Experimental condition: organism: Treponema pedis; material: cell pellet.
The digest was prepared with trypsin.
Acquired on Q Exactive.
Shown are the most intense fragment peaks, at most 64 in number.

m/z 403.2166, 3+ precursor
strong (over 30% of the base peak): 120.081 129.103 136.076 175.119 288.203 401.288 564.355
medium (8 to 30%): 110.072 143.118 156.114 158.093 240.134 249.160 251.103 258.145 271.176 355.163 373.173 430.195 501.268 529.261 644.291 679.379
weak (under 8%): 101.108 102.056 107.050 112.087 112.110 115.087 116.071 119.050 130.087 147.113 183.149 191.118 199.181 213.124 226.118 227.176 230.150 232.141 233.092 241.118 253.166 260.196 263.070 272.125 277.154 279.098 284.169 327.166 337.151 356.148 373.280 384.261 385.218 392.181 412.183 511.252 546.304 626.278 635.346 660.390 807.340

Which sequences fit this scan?
1. KEDGVDYILR | almost certain

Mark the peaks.
175.119 y1+ +R; 288.203 y2+ +L; 401.288 y3+ +I; 564.355 y4+ +Y; 679.379 y5+ +D; 258.145 b2+ +KE; 373.173 b3+ +D; 430.195 b4+ +G; 529.261 b5+ +V; 644.291 b6+ +D; 158.093 y1-NH3+; 271.176 y2-NH3+; 384.261 y3-NH3+; 240.134 b2-H2O+; 241.118 b2-NH3+; 355.163 b3-H2O+; 356.148 b3-NH3+; 412.183 b4-H2O+; 511.252 b5-H2O+; 626.278 b6-H2O+; 101.108 a1+; 230.150 a2+; 501.268 a5+; 199.181 int(IL-CO); 227.176 int(IL); 249.160 int(YI-CO); 251.103 int(DY-CO); 272.125 int(DGV); 277.154 int(YI); 279.098 int(DY); 392.181 int(DYI); 102.056 Imm-E; 112.087 Imm-R-NH3; 136.076 Imm-Y